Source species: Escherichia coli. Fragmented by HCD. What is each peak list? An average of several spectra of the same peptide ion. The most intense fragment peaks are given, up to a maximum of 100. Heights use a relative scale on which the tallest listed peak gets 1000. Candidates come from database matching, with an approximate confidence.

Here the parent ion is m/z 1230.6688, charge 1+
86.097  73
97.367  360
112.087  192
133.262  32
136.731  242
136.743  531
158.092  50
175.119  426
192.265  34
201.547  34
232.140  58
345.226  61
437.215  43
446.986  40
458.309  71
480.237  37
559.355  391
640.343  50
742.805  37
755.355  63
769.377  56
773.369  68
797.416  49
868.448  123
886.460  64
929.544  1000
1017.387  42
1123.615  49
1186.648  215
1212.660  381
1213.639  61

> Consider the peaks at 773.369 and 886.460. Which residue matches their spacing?
Observed difference: 113.091. Matching residue: leucine or isoleucine (L/I). Residue mass: 113.084.

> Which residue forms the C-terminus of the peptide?
Arginine (R)

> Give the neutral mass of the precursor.
1229.662 Da, obtained as 1 × (m/z − 1.00728).

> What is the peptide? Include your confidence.
VSDLQETLIGR - 0.99

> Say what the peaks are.
imm(L/I) 86.10; imm(R-NH3) 112.09; y(1)+ 175.12; y(2)+ 232.14; y(3)+ 345.23; y(4)+ 458.31; y(5)+ 559.36; b(7)-H2O+ 755.36; b(7)+ 773.37; b(8)-H2O+ 868.45; b(8)+ 886.46; y(8)+ 929.54; precursor-H2O+ 1212.66; precursor-NH3+ 1213.64

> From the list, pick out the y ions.
y1, y2, y3, y4, y5 and y8.

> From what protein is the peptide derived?
Chain length determinant protein (wzzB, P76372), residues 88 to 98.

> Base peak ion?
mz=929.544; ion=y(8)+; description=the last 8 residues (LQETLIGR), charge 1+